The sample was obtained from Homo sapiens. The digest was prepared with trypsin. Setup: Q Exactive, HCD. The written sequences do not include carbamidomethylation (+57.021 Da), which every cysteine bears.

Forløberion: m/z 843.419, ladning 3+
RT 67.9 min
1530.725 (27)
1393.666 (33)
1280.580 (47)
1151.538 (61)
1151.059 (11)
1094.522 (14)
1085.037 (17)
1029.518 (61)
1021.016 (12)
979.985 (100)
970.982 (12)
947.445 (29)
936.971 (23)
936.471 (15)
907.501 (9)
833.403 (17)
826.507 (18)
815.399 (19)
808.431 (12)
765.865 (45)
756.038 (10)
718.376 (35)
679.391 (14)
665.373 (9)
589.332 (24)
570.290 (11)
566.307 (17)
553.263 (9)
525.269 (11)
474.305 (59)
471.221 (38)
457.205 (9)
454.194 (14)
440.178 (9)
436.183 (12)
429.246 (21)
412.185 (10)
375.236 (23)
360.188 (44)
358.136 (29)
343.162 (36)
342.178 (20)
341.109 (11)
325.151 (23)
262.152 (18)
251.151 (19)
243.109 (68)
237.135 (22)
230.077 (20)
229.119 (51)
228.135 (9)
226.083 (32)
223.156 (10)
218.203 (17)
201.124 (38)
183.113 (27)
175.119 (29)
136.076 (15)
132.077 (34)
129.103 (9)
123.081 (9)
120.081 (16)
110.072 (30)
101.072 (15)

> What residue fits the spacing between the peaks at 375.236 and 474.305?
Gap 99.069: valine (V), residue mass 99.068.

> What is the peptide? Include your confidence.
LDNQVSK[+114.0429]VHLEGFNDEDVISR (99%)

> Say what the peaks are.
979.985 → y16^2
243.109 → internal NQ
1029.518 → y17^2
1151.538 → y10
474.305 → y4
229.119 → b2
1280.580 → y11
765.865 → y13^2
201.124 → a2
471.221 → b4
343.162 → b3
718.376 → y6
1393.666 → y12
110.072 → H immonium
175.119 → y1
358.136 → internal DNQ
947.445 → y8
1530.725 → y13
589.332 → y5
375.236 → y3
936.971 → y15^2 M+1
325.151 → b3-H2O
237.135 → internal VH
429.246 → internal VSK[+114.0429]
230.077 → internal DN
342.178 → internal NQV
251.151 → internal HL
815.399 → y14^2
262.152 → y2
833.403 → y7
1085.037 → y18-NH3^2
566.307 → internal SK[+114.0429]VH
120.081 → F immonium
101.072 → Q immonium
936.471 → y15^2
454.194 → b4-NH3
1094.522 → y9
970.982 → y16-H2O^2
570.290 → b5
223.156 → internal HL-CO
228.135 → internal QV
457.205 → internal DNQV
553.263 → b5-NH3

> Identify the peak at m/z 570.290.
The peak at m/z 570.290 comes from b5, that is, the first 5 residues (LDNQV), charge 1+.

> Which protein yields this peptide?
Afadin- and alpha-actinin-binding protein (SSX2IP, Q9Y2D8), residues 356 to 376.

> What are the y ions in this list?
y1, y2, y3, y4, y5, y6, y7, y8, y9, y10, y11, y12, y13, y14, y15, y16 and y17.